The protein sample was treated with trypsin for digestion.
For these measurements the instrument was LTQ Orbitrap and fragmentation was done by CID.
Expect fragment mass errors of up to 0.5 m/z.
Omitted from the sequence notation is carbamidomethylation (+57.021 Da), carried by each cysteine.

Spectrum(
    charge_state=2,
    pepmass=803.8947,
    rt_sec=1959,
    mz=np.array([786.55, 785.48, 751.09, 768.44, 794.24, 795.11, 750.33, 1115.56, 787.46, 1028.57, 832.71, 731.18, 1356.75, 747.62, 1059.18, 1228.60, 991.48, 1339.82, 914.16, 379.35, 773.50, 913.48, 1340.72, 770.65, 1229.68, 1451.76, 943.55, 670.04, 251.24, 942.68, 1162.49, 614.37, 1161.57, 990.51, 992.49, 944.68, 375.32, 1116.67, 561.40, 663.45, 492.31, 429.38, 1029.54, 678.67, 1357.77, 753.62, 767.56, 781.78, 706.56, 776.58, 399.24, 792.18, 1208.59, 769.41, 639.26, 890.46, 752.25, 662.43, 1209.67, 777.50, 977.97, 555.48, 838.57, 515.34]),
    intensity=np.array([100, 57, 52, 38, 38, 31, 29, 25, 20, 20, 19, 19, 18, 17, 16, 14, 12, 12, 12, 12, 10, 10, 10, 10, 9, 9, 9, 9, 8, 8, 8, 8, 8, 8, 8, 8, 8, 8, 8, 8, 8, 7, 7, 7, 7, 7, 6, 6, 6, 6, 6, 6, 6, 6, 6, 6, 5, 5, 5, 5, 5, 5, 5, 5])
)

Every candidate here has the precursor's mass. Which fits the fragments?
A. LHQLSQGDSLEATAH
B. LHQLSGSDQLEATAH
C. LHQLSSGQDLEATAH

Chosen: B (LHQLSGSDQLEATAH).

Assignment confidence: firm
Labelled peaks: b2 (251.24), b3 (379.35), y4 (399.24), b4 (492.31), b5-H2O (561.40), y13-H2O++ (670.04), b7-NH3 (706.56), y14++ (747.62), b8 (838.57), y10 (1028.57), y10 13C (1029.54), y11 (1115.56), y11 13C (1116.67), b11 (1208.59), b11 13C (1209.67), y12 (1228.60), y12 13C (1229.68), y13 (1356.75), y13 13C (1357.77), b14 (1451.76)